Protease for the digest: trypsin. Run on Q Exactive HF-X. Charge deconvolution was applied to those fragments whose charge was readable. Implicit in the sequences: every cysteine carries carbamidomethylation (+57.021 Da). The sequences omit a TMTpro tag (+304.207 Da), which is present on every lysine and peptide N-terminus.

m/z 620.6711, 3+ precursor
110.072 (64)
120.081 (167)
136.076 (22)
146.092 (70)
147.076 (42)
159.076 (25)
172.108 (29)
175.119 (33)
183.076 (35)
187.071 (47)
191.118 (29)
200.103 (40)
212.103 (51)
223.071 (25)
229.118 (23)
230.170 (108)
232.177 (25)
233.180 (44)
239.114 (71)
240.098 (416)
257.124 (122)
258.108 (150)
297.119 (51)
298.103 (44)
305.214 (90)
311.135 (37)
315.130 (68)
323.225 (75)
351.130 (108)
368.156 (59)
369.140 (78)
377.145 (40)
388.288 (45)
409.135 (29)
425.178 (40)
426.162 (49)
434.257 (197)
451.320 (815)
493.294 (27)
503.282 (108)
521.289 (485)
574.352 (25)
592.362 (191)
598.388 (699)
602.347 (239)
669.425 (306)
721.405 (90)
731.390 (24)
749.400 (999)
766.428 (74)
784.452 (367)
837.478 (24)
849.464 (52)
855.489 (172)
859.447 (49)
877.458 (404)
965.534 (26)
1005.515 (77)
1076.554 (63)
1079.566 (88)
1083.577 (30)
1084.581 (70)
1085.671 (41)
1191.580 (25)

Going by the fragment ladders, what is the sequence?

In neutral form, the 3+ precursor at m/z 620.6711 has a mass of 1858.991 Da.

y series, reading in from the C-terminus, initial value water plus a proton (19.018):
y1 451.320: +432.302 = K(+304.21)
y2 598.388: +147.068 = F
y3 669.425: +71.037 = A
y4 784.452: +115.027 = D
y5 855.489: +71.037 = A
The last y ion falls 1004.51 short of MH+, which corresponds to residues not identified by this step

Start at 1.007 (a proton) and follow the b series from the N-terminus:
b1 434.257: +433.250 = E with the terminal +304.21
b2 521.289: +87.032 = S
b4 749.400: +228.111 = a gap that fits D + L/I, or E + V, or M + P (order open)
b5 877.458: +128.058 = Q
b6 1005.515: +128.057 = Q
b7 1076.554: +71.039 = A
b8 1191.580: +115.026 = D
From the last b ion to the whole peptide (MH+ - H2O): 650.41 = residues not identified by this step

Putting the steps together: ES{228.111}QQADAFK. This is not a full sequence.

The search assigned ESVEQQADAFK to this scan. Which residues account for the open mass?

- VE: calculated 228.111, observed 228.111
Total: 1858.992 Da calculated, 1858.991 Da from the precursor.

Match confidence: 99%
Fragment ions:
mz,ion
749.40,b4
451.32,y1
598.39,y2
521.29,b2
240.10,int(EQ-H2O)
877.46,b5
784.45,y4
669.43,y3
602.35,b3-H2O
434.26,b1
592.36,a3
855.49,y5
120.08,immonium F
258.11,int(EQ)
257.12,int(QQ)
503.28,b2-H2O
721.41,a4
305.21,cleaved tag
1005.52,b6
315.13,int(QAD)
1076.55,b7
849.46,a5
859.45,b5-H2O
187.07,int(AD)
200.10,int(QA)
172.11,int(QA-CO)
493.29,a2
965.53,y6-H2O
159.08,int(AD-CO)
1191.58,b8
837.48,y5-H2O
731.39,b4-H2O
229.12,int(VE)